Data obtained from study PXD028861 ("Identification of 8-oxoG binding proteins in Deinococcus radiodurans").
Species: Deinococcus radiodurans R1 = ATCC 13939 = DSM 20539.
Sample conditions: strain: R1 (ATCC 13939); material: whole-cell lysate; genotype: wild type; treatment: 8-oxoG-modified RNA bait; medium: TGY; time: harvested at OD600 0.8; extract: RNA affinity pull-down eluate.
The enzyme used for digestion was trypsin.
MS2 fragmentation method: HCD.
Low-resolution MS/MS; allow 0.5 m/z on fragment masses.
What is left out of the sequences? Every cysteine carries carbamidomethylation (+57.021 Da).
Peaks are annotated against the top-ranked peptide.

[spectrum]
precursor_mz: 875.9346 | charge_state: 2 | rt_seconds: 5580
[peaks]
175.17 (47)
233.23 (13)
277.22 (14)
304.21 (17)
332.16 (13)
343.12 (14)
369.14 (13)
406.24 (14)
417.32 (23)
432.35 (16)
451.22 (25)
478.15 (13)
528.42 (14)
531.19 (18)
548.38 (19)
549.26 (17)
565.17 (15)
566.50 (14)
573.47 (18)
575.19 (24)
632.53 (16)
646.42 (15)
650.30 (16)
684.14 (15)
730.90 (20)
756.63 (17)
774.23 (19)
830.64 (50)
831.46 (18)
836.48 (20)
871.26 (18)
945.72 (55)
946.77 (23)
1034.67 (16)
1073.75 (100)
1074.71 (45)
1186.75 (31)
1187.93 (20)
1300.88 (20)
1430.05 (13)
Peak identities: 175.17 y1, 417.32 y3, 646.42 y5, 830.64 y7, 945.72 y8, 1073.75 y9, 1186.75 y10, 1300.88 y11, 1430.05 y12, 451.22 b4, 565.17 b5, 233.23 b2-H2O, 548.38 b5-NH3, 650.30 a6, 304.21 y2 or b3-H2O, 528.42 y4-NH3 or y9-H2O 2+, 831.46 y7 isotope, 946.77 y8 isotope, 1074.71 y9 isotope, 1187.93 y10 isotope
Sequence: YSAENLQDALTQIER (0.99)
Modified residues: none; Monoisotopic mass: 1749.8533 Da; Precursor mass error: +0.7 ppm; Intensity explained: 64%; Source protein: DUF403 domain-containing protein (DR_2041, Q9RST2); Residues: 244-258; Neutral mass: 1749.855 Da